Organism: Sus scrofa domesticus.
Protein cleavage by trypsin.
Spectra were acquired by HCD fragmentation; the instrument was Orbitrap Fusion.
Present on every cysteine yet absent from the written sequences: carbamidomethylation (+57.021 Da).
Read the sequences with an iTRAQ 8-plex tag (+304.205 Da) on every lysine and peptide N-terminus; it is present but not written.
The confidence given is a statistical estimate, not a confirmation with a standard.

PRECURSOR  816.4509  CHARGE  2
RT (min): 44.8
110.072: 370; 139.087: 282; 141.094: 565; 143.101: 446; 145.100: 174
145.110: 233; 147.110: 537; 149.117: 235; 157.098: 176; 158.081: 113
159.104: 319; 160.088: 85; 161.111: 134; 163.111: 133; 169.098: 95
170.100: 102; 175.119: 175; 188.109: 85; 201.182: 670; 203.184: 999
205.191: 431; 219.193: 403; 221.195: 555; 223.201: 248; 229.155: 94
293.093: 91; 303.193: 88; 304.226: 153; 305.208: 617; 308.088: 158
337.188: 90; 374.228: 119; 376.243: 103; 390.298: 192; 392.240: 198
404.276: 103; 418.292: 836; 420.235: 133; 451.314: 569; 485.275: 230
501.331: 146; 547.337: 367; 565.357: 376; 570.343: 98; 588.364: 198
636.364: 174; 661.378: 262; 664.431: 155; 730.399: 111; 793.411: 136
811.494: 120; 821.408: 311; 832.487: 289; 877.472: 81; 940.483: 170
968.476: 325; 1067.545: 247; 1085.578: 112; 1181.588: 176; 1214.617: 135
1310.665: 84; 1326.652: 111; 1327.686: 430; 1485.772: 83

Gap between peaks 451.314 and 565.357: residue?
The residue matching the gap of 114.043 is asparagine (N), residue mass 114.043.

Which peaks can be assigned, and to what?
390.298 (a1), 418.292 (b1), 451.314 (y1), 547.337 (b2), 565.357 (y2), 661.378 (b3), 664.431 (y3), 793.411 (a4), 811.494 (y4), 821.408 (b4), 940.483 (a5), 968.476 (b5), 1067.545 (b6), 1181.588 (b7), 1214.617 (y7)

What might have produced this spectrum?
IENCFVNK
How sure: confident

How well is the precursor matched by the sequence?
Calc. m/z 816.4554, error -5.5 ppm.

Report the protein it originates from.
PZP alpha-2-macroglobulin like (PZP, A0A8D0PV72), residues 593 to 600 (other genes whose proteins hold it: 43).

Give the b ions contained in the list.
b1, b2, b3, b4, b5, b6 and b7.